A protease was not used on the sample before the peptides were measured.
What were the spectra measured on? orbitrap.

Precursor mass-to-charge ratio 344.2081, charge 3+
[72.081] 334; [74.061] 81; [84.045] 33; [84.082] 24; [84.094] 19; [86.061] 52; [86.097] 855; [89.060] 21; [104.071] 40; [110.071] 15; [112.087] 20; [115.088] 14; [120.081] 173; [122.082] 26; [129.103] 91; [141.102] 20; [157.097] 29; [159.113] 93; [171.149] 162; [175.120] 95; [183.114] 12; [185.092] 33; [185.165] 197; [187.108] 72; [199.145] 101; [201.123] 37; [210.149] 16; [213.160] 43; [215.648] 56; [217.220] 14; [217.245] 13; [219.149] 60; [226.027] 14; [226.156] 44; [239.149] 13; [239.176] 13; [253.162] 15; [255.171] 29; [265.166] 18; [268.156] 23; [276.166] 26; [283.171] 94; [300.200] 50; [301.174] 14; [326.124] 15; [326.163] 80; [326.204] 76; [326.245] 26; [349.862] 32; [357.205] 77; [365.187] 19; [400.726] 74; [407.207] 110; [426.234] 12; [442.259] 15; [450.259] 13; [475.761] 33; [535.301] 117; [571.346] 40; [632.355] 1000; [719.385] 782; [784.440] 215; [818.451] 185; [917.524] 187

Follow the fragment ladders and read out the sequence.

Charge 3+ and m/z 344.2081 put the neutral mass of the precursor at 1029.602 Da.

The y series goes from the C-terminus, and its starting value is water plus a proton (19.018):
y1 175.120: +156.102 = R
y2 276.166: +101.046 = T
y3 407.207: +131.041 = M
y4 535.301: +128.094 = K
y5 632.355: +97.054 = P
y6 719.385: +87.030 = S
y7 818.451: +99.066 = V
y8 917.524: +99.073 = V
Delta mass, final y ion to intact peptide (MH+): 113.09 = L/I

The matching sequence is IVVSPKMTR, which has a calculated mass of 1029.600 Da. The steps do not tell L from I, so the letters chosen there are not shown by the ladders.

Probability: 0.99
Ions assigned:
- imm V, 72.081
- imm T, 74.061
- imm K-NH3, 84.082
- imm L/I, 86.097
- imm R-NH3, 112.087
- internal-SP-CO, 157.097
- internal-VS-CO, 159.113
- internal-VV-CO, 171.149
- y1, 175.120
- internal-SP, 185.092
- a2, 185.165
- internal-VS, 187.108
- internal-VV, 199.145
- b2, 213.160
- internal-PK, 226.156
- y4 2+, 268.156
- y2, 276.166
- y7-H2O 2+, 400.726
- y3, 407.207
- y8-H2O 2+, 450.259
- y4, 535.301
- y5, 632.355
- y6, 719.385
- y7, 818.451
- y8, 917.524